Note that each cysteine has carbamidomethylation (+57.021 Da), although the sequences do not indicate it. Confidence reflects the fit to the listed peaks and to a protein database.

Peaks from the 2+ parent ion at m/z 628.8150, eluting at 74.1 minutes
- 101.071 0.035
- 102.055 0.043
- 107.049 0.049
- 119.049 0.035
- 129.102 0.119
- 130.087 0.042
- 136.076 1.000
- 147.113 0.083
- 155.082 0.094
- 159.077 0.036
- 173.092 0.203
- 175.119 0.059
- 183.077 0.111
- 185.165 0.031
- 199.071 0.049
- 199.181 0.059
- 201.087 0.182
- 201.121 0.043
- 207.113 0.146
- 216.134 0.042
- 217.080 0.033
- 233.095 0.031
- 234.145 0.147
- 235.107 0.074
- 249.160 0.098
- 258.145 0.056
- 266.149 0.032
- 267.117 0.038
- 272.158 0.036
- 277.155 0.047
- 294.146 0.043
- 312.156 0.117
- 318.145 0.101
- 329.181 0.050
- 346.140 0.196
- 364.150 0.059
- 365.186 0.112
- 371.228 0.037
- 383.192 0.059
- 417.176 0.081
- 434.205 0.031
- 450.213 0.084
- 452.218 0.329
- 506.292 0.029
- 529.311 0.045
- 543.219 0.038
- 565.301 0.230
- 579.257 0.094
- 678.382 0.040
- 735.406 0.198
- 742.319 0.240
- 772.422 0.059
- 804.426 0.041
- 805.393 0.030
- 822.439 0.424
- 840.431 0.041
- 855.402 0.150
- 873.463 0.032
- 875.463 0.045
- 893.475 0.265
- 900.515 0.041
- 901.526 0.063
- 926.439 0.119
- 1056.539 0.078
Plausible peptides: {"EAYASGIISMSK": 0.99}
Formula: C54H89N13O19S
Theoretical neutral mass: 1255.6118 Da
Mass error: +2.9 ppm
Intensity explained: 68%
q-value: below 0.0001
Protein: Cyclic pyranopterin monophosphate synthase (moaC, A0AAI8MMF1)
Location: 26-37
Order taken from the database: E1-A2
Assigned peaks:
147.113: y1
234.145: y2
365.186: y3
452.218: y4
565.301: y5
678.382: y6
735.406: y7
822.439: y8
893.475: y9
1056.539: y10
201.087: b2
364.150: b3
129.102: y1-H2O
130.087: y1-NH3
216.134: y2-H2O
434.205: y4-H2O
804.426: y8-H2O
875.463: y9-H2O
183.077: b2-H2O
346.140: b3-H2O
417.176: b4-H2O
102.055: a1
173.092: a2
159.077: int. AS
207.113: int. AY-CO
235.107: int. AY
258.145: int. SGI
329.181: int. ASGI
371.228: int. SGII
136.076: imm Y

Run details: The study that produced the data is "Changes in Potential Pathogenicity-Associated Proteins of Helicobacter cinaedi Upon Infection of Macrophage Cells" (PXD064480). This one is from Helicobacter cinaedi CCUG 18818 = ATCC BAA-847. The sample: strain: ATCC BAA-847. The protein sample was treated with trypsin for digestion. Measurements were performed with Q Exactive HF as the instrument.